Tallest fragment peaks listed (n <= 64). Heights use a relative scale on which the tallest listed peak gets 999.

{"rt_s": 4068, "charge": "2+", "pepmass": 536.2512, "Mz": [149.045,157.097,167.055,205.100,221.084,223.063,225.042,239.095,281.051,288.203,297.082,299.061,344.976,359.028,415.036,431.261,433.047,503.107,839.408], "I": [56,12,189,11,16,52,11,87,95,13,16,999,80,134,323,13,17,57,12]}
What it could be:
- TMC[+57.0215]LYDIR (0.90)
PTMs: carbamidomethylation on C3; Calculated mass: 1070.4889 Da; Explained intensity: 2%; Protein: Sof1-like rRNA processing protein (Contains WD40 repeats) (A0A0F7SJR1); Residues: 271-278; Observed mass: 1070.488 Da
Annotation: y2 = 288.203, y6 = 839.408, a2 = 205.100

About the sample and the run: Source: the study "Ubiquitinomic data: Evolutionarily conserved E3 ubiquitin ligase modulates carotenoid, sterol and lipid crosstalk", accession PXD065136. Species of origin: Phaffia rhodozyma. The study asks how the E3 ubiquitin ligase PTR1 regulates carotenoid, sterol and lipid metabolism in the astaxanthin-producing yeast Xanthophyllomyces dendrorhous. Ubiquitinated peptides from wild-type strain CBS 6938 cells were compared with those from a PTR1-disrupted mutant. Proteins were cut into peptides with trypsin. Mass spectrometer Q Exactive HF-X, fragmentation HCD.